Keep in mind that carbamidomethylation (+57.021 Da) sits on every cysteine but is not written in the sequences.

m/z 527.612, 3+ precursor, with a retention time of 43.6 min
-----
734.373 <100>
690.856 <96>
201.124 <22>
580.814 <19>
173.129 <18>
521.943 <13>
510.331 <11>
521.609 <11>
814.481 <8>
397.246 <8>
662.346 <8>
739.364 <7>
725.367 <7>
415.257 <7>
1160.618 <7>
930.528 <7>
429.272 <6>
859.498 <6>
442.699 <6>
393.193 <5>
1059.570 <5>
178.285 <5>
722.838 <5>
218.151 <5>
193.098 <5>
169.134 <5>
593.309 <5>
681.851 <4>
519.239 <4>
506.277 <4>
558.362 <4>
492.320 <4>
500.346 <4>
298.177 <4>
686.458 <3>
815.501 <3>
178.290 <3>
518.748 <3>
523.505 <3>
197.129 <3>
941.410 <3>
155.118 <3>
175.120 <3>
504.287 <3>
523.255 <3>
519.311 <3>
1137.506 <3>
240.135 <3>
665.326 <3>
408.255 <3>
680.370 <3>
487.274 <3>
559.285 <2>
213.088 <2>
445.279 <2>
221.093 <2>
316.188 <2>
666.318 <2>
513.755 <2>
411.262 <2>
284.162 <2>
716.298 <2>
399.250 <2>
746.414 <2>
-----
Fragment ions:
173.129 a2
193.098 int GY-CO
201.124 b2
218.151 y2
221.093 int GY
240.135 b3-H2O
399.250 y7-H2O²⁺
408.255 y7²⁺
445.279 y4
521.609 precursor-H2O³⁺
521.943 precursor-H2O³⁺+i
558.362 y5
580.814 y10²⁺
662.346 y11²⁺
681.851 y12-H2O²⁺
686.458 y6
690.856 y12²⁺
725.367 y13-H2O²⁺
734.373 y13²⁺
815.501 y7
930.528 y8
1059.570 y9
1160.618 y10
Candidate sequences:
1. LSGYTEDEKLNIAK | 99%
Chemical formula: C69H113N17O25 | Theoretical neutral mass: 1579.8094 Da | Explained intensity: 68% | Source protein: Lon protease (lon, P0A9M0) | Residues: 490-503 | Taxon: Escherichia coli | Observed mass: 1579.814 Da | Residues whose order the peaks leave open: N11-I12, A13-K14

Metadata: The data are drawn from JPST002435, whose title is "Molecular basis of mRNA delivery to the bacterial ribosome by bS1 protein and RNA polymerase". Source organism: Escherichia coli. The sample: fraction: peptide SEC fraction 10. The peptides come from proteins digested with trypsin. Peptides were fragmented with HCD and the spectra were recorded on Orbitrap Fusion Lumos.